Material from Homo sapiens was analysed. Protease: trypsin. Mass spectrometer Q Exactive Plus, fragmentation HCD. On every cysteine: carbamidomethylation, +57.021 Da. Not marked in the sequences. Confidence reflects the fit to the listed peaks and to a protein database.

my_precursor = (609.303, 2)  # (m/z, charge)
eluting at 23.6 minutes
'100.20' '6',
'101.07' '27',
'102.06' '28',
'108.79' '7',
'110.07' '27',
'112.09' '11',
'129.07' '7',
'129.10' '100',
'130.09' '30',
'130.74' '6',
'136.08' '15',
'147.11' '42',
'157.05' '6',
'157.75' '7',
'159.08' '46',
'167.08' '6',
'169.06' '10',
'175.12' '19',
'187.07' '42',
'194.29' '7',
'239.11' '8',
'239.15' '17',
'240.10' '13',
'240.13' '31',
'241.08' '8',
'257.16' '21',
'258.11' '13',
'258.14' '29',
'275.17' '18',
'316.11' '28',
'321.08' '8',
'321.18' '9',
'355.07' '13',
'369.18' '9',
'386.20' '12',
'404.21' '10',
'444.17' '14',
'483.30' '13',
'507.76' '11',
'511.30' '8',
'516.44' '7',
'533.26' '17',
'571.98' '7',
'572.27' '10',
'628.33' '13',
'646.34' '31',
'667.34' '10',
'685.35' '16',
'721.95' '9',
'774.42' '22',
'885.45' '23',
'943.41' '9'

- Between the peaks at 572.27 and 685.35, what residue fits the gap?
  That is a gap of 113.08, so it matches leucine or isoleucine (L/I) (residue mass 113.08).

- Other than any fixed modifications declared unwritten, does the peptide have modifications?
  No modifications to list.

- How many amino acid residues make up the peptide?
  10 residues.

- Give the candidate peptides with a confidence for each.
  {"DAEQKIEEQK": 0.99}

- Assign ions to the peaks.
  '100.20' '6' unassigned,
'101.07' '27' imm(Q),
'102.06' '28' imm(E),
'108.79' '7' unassigned,
'110.07' '27' unassigned,
'112.09' '11' unassigned,
'129.07' '7' unassigned,
'129.10' '100' y1-H2O,
'130.09' '30' y1-NH3,
'130.74' '6' unassigned,
'136.08' '15' unassigned,
'147.11' '42' y1,
'157.05' '6' unassigned,
'157.75' '7' unassigned,
'159.08' '46' a2,
'167.08' '6' unassigned,
'169.06' '10' b2-H2O,
'175.12' '19' unassigned,
'187.07' '42' b2,
'194.29' '7' unassigned,
'239.11' '8' unassigned,
'239.15' '17' unassigned,
'240.10' '13' internal EQ-H2O,
'240.13' '31' unassigned,
'241.08' '8' unassigned,
'257.16' '21' y2-H2O,
'258.11' '13' internal EQ,
'258.14' '29' y2-NH3,
'275.17' '18' y2,
'316.11' '28' b3,
'321.08' '8' unassigned,
'321.18' '9' unassigned,
'355.07' '13' unassigned,
'369.18' '9' unassigned,
'386.20' '12' y3-H2O,
'404.21' '10' y3,
'444.17' '14' b4,
'483.30' '13' unassigned,
'507.76' '11' y8-NH3++,
'511.30' '8' unassigned,
'516.44' '7' unassigned,
'533.26' '17' y4,
'571.98' '7' unassigned,
'572.27' '10' b5,
'628.33' '13' y5-H2O,
'646.34' '31' y5,
'667.34' '10' b6-H2O,
'685.35' '16' b6,
'721.95' '9' unassigned,
'774.42' '22' y6,
'885.45' '23' y7-NH3,
'943.41' '9' unassigned

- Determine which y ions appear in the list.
  y1, y2, y3, y4, y5 and y6.

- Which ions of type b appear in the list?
  b2, b3, b4, b5 and b6.